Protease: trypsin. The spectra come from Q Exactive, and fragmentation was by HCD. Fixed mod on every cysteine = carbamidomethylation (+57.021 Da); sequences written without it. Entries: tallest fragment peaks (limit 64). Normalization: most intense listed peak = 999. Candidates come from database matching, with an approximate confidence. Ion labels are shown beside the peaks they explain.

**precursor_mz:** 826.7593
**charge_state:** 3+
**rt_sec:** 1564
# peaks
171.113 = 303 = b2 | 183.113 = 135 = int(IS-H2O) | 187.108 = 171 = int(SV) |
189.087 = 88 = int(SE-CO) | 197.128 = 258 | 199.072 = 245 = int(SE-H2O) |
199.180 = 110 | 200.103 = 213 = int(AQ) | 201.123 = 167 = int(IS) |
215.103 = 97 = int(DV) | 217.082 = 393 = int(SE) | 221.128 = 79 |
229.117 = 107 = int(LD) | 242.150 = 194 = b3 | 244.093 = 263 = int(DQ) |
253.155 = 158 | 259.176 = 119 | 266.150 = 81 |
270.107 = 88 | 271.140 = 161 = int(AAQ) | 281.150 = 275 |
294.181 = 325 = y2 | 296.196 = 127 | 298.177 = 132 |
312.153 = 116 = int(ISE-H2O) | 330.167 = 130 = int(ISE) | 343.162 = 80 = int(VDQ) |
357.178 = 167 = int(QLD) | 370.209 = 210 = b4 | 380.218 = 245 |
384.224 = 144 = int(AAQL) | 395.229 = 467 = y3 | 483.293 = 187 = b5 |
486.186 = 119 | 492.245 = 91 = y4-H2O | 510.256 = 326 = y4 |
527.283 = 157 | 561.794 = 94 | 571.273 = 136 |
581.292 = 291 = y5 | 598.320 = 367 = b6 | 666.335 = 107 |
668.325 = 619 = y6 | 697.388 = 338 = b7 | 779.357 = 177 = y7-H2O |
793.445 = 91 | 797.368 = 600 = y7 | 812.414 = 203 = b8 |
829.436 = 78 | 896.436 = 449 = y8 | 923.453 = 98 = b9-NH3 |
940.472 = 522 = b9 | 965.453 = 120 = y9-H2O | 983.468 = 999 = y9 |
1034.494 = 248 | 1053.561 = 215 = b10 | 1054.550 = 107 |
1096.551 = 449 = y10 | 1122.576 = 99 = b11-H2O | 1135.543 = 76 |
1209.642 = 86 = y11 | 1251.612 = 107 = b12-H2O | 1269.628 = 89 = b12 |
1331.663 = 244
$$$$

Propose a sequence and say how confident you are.
- VAAQLDVDQISEIISVESADTFK (0.99)